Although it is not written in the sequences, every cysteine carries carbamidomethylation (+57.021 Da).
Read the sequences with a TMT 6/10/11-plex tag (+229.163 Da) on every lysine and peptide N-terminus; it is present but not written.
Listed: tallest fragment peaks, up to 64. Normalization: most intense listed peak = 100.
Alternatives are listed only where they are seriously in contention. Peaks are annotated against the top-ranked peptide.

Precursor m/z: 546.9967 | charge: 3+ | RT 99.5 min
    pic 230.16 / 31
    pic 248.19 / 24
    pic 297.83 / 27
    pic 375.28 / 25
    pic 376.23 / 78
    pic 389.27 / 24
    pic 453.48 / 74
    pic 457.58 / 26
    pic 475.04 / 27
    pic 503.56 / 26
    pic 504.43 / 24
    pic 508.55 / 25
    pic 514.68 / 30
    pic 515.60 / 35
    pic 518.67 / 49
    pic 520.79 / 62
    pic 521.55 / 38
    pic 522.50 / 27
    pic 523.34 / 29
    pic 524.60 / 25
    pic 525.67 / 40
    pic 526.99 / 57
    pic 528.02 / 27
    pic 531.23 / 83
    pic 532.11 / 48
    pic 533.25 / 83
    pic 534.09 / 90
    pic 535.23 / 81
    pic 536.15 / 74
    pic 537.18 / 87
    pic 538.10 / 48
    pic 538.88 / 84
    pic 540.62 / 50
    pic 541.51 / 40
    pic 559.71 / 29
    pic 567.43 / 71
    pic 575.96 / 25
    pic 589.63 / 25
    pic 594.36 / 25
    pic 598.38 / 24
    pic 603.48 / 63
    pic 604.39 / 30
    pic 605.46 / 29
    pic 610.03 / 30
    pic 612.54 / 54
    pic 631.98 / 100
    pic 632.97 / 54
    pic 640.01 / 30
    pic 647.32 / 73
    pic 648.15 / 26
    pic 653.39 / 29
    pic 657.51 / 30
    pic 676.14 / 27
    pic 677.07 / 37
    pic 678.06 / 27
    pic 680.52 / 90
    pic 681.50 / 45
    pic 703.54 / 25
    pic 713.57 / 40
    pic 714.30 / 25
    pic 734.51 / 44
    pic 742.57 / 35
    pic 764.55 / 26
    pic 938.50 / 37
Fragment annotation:
mz,ion
376.23,y1
389.27,b5^2
453.48,b6^2
537.18,y8^2
567.43,b3
575.96,b9^2
603.48,y4
604.39,y4+i
734.51,y5
Suggested sequence: SLHPLQMGGLK
ID confidence: 0.98
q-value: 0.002
Protein: Very large A-kinase anchor protein (CRYBG3, Q68DQ2)
Residues: 2462-2472
Observed mass: 1637.968 Da
Order not fixed by the main ion series: S1-H3, P4-L5

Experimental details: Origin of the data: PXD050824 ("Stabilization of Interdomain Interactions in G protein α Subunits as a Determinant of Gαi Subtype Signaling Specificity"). The sample analysed here came from Homo sapiens. Proteins were proteolysed with trypsin. Spectra were recorded on Orbitrap Fusion using CID fragmentation. Low-resolution MS/MS; allow 0.5 m/z on fragment masses.